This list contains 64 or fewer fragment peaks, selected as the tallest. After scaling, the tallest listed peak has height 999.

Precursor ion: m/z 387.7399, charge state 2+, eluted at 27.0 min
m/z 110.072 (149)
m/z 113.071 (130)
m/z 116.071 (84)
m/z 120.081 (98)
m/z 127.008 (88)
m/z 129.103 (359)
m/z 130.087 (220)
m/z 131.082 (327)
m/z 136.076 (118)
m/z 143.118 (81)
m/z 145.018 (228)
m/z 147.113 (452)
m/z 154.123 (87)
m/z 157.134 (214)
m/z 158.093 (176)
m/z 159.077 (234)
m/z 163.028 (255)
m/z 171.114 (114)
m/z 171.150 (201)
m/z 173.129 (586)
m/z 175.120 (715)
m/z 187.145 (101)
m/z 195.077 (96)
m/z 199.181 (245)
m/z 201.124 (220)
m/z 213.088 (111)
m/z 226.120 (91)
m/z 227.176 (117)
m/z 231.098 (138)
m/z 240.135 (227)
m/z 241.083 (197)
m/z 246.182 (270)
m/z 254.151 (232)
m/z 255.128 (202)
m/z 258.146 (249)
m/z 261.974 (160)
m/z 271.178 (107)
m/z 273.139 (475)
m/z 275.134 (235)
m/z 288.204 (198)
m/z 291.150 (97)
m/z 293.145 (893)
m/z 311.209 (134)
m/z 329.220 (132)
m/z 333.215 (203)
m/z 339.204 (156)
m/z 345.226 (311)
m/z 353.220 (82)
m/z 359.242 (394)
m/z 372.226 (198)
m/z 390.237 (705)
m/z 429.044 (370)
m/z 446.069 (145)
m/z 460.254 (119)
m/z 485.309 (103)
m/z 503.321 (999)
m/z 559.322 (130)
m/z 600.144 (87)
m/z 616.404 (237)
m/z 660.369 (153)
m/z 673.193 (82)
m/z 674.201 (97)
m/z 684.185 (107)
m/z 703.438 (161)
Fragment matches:
* 147.113 = y1 +K
* 246.182 = y2 +V
* 333.215 = y3 +S
* 390.237 = y4 +G
* 503.321 = y5 +L
* 616.404 = y6 +I
* 703.438 = y7 +S
* 159.077 = b2 +AS
* 129.103 = y1-H2O
* 130.087 = y1-NH3
* 372.226 = y4-H2O
* 485.309 = y5-H2O
* 254.151 = b3-H2O
* 131.082 = a2
* 240.135 = internal-LGS-H2O
* 258.146 = internal-LGS
Candidate: ASILGSVK
ID confidence: 99%
Modifications: none; Theoretical neutral mass: 773.4647 Da; Error: +0.7 ppm; Backbone bonds with an ion: 7 of 7; Source protein: Protein penguin (peng, O61345); Location: 304-311; Measured neutral mass: 773.465 Da; Residues whose order the peaks leave open: none

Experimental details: Taxon: Drosophila melanogaster. Conditions of this sample: strain: Schneider 2 (S2) cells; material: cultured cells; medium: Sf-900II serum-free medium. Protein cleavage by trypsin.